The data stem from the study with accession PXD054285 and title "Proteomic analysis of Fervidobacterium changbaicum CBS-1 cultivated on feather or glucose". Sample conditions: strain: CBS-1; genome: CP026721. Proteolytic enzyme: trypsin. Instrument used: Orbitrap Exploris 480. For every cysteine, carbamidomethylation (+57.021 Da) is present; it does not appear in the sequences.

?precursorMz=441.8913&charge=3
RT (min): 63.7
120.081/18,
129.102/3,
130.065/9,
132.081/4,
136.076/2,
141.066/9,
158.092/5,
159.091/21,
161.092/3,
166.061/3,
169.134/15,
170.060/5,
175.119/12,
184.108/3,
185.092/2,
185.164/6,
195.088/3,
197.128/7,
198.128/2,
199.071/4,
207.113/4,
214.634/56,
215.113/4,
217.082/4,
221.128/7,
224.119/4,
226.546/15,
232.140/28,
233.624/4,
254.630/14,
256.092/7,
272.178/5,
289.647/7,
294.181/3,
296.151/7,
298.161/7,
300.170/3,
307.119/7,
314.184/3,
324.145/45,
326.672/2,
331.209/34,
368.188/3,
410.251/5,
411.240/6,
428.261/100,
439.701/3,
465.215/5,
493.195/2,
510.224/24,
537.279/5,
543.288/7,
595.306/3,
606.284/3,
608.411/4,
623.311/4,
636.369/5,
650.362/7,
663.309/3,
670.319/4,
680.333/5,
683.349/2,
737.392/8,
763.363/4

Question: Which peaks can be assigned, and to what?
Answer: {"175.119": "y1", "232.140": "y2", "331.209": "y3", "428.261": "y4", "214.634": "y4^2+", "543.288": "y5", "324.145": "b2", "510.224": "b3", "623.311": "b4", "680.333": "b5", "158.092": "y1-NH3", "215.113": "y2-NH3", "314.184": "y3-NH3", "410.251": "y4-H2O", "683.349": "y7-H2O", "763.363": "b6-H2O", "439.701": "b7-H2O^2+", "296.151": "a2", "169.134": "internal PV-CO", "197.128": "internal PV", "199.071": "internal TD-H2O", "217.082": "internal TD", "272.178": "internal WL-CO", "300.170": "internal WL", "159.091": "imm. W"}

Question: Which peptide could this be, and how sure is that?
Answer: {"WHWLGTDPVGR": 0.99}

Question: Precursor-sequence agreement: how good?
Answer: A theoretical m/z of 441.8913 puts the error at +0.1 ppm.

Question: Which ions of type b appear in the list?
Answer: b2, b3, b4 and b5.

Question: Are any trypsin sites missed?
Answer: No missed sites.